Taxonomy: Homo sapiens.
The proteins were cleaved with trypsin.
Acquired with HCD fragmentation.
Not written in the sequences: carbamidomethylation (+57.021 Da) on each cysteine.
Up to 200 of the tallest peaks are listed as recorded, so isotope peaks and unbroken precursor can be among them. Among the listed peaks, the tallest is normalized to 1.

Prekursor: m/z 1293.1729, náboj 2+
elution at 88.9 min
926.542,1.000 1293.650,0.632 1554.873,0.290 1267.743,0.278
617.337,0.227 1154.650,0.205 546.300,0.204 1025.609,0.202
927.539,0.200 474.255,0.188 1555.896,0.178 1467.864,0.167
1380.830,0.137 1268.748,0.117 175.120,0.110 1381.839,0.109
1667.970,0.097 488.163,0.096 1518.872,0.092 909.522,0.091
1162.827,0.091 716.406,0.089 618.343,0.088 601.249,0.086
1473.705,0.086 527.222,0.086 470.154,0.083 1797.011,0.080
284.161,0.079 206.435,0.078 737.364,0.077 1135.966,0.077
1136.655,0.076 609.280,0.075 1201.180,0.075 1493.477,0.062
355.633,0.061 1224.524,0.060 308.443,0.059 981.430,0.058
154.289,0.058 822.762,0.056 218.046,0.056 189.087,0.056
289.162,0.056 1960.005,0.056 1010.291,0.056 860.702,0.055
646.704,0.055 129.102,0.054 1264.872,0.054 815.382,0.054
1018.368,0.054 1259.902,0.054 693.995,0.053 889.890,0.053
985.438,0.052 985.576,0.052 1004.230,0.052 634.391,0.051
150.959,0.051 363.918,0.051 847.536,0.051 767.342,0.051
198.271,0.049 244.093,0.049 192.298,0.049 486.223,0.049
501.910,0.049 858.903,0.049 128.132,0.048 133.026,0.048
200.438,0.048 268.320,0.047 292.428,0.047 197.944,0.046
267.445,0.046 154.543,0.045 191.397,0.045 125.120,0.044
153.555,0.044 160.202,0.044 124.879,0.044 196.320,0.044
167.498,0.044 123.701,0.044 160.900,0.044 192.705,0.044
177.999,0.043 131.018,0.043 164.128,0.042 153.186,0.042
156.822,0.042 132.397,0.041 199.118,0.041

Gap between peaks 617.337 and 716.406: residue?
The interval measures 99.069 and matches valine (V), residue mass 99.068.

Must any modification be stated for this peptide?
Yes, it bears deamidation on Q14.

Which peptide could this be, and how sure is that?
TSIEDQDELSSLLQ[+0.9840]VPLVAGTVNR
Est. probability: 99%

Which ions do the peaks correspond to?
| m/z | ion |
|---|---|
| 926.542 | y9 |
| 1554.873 | y15 |
| 1267.743 | y12 |
| 617.337 | y6 |
| 1154.650 | y11 |
| 546.300 | y5 |
| 1025.609 | y10 |
| 927.539 | y9 iso1 |
| 1467.864 | y14 |
| 1380.830 | y13 |
| 1268.748 | y12 iso1 |
| 175.120 | y1 |
| 1381.839 | y13 iso1 |
| 1667.970 | y16 |
| 488.163 | int. EDQD |
| 909.522 | y9-NH3 |
| 716.406 | y7 |
| 618.343 | y6 iso1 |
| 1797.011 | y17 |
| 284.161 | b3-H2O |
| 1136.655 | y11-H2O |
| 189.087 | b2 |
| 289.162 | y2 |
| 244.093 | int. DQ |
| 486.223 | int. IEDQ |

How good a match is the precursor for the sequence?
From the calculated m/z, 1293.1689, an error of +3.1 ppm follows.

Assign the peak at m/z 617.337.
At m/z 617.337 the ion is y6, which denotes the last 6 residues (AGTVNR), charge 1+.

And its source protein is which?
Eukaryotic translation initiation factor 6 (EIF6, P56537), residues 165 to 188.